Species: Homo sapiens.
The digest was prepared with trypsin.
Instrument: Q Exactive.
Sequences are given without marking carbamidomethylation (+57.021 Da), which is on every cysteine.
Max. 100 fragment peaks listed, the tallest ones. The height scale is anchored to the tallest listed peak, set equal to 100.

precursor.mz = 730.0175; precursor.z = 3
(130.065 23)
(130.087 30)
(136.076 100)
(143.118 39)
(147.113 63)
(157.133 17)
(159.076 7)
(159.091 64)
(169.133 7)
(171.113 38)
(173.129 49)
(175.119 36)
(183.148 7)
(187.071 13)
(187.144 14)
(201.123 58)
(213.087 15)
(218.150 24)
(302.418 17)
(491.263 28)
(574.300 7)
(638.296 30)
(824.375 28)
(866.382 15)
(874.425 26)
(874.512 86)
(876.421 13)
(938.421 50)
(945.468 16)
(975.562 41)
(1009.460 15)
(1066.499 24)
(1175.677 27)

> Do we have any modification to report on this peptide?
Yes. Modification entry: oxidation on M3 and oxidation on M15.

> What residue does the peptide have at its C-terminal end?
K, that is, lysine.

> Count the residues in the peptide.
19 residues.

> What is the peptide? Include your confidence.
LGM(+15.99)DGYRGISLANWM(+15.99)CLAK
Assignment confidence: near certain
Next best: none in contention

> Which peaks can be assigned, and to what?
y1-17 130.087
immonium Y 136.076
a2 143.118
y1 147.113
immonium W 159.091
b2 171.113
y2-17 201.123
y2 218.150
y4 491.263
y5-64 574.300
y5 638.296
y6 824.375
b8 866.382
y7-64 874.425
y7 938.421
y8 1009.460
b10 1066.499

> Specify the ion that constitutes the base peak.
The peak at m/z 136.076 is the ion immonium Y, which here means the immonium ion of tyrosine.

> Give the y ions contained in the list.
y1, y2, y4, y5, y6, y7 and y8.

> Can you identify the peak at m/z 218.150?
m/z 218.150 represents y2, namely the last 2 residues (AK), charge 1+.